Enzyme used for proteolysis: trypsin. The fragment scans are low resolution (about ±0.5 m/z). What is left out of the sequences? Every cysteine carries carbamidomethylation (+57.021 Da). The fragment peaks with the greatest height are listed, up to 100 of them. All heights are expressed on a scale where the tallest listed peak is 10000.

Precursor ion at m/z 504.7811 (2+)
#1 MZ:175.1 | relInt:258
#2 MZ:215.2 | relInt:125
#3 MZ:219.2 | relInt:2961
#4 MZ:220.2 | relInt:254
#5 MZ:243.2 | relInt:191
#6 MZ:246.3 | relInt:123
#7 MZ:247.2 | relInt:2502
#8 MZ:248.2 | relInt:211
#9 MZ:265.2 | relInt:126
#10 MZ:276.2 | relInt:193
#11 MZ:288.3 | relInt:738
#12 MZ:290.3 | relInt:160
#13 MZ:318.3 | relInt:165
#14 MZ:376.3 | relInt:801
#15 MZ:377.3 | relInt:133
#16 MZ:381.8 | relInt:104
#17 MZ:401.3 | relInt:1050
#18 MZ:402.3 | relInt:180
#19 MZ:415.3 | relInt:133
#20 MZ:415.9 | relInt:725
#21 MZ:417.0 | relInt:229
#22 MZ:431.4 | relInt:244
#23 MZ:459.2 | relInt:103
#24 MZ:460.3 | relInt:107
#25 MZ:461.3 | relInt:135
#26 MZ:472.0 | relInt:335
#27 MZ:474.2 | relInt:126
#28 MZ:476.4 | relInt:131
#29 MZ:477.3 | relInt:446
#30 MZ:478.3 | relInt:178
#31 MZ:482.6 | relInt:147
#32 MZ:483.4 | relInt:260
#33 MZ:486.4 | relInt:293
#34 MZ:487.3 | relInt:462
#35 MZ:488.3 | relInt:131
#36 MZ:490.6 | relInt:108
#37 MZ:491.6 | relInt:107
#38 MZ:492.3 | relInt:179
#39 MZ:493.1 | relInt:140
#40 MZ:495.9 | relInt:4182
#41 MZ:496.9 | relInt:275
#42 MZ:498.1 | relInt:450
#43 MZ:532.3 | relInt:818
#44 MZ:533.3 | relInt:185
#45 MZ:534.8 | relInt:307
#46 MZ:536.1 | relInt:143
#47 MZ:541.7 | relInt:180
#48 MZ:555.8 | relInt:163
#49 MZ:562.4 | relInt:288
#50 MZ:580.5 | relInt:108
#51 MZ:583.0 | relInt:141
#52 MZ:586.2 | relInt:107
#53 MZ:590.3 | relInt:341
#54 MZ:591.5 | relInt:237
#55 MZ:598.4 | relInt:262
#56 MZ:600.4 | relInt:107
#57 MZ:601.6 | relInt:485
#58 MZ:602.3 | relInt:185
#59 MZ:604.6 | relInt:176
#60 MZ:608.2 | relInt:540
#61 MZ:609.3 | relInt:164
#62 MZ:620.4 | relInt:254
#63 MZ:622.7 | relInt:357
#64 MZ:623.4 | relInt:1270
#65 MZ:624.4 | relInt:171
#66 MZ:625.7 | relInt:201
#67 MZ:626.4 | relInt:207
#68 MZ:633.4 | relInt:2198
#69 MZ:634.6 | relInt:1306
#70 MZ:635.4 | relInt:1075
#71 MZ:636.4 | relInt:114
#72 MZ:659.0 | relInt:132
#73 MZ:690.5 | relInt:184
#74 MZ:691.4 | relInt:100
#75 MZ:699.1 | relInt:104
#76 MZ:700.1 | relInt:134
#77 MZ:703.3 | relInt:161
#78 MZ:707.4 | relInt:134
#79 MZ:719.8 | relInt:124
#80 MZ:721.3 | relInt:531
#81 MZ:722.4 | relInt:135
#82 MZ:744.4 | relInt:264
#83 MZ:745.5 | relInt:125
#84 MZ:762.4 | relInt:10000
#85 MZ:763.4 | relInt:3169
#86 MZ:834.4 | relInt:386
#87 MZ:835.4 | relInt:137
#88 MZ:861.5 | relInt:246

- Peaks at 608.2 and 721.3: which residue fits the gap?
  gap=113.1; residue=leucine or isoleucine (L/I); residue mass=113.1

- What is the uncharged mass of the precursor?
  1007.548 Da = 2 × (m/z − 1.00728).

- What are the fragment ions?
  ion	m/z
y1	175.1
y2	288.3
y3	401.3
y4	532.3
y5	633.4
y6	762.4
y7	861.5
y7++	431.4
b2	247.2
b3	376.3
b4	477.3
b5	608.2
b6	721.3
b7	834.4
y6-H2O	744.4
b5-H2O	590.3
a2	219.2
prec-H2O++	495.9
b3 isotope	377.3
y3 isotope	402.3
b4 isotope	478.3
y4 isotope	533.3
b5 isotope	609.3
b6 isotope	722.4
y6-H2O isotope	745.5
y6 isotope	763.4
b7 isotope	835.4

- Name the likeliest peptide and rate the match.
  FVETMLIR [0.99]